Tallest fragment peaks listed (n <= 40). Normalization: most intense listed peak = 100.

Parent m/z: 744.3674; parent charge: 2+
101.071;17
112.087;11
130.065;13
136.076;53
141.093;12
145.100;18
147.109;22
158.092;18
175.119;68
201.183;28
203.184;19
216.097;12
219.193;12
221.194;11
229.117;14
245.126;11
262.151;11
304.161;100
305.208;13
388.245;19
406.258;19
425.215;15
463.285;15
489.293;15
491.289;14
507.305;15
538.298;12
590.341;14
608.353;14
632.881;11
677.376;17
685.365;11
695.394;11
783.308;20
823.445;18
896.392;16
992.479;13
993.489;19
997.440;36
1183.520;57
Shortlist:
  (itraq8)-WTLGFC(cam)DER: 99%
Elemental formula: C59[13C]7H98N17[15N]O19S
Mass error: +1.4 ppm
Share of listed intensity explained: 34%
Species: Capra hircus
Explained peaks:
m/z 304.16: y2
m/z 175.12: y1
m/z 997.44: y8
m/z 783.31: y6
m/z 158.09: y1-NH3
m/z 896.39: y7
m/z 491.29: b1
m/z 112.09: imm(R-NH3)
Probable second peptide in the scan: (itraq8)-TTTSQLDADGSYFLYSR (3+), giving y2 262.15, y3 425.22, b2 507.31, y4 538.30, b3 608.35, y5 685.37, b5 823.45, y8 992.48

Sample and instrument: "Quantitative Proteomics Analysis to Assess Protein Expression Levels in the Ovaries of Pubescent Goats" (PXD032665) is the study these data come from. Material from Capra hircus was analysed. Ovarian proteins extracted, trypsin digested, iTRAQ labelled and pooled; Easy-nLC 1200 C18 nano-LC (60 min gradient) coupled to Orbitrap Exploris 480, nano-ESI positive, data-dependent acquisition with HCD. Recorded for this sample: strain: Anhui white goat; material: ovary; itraq mix: prepubertal and pubertal ovaries. The peptides come from proteins digested with trypsin.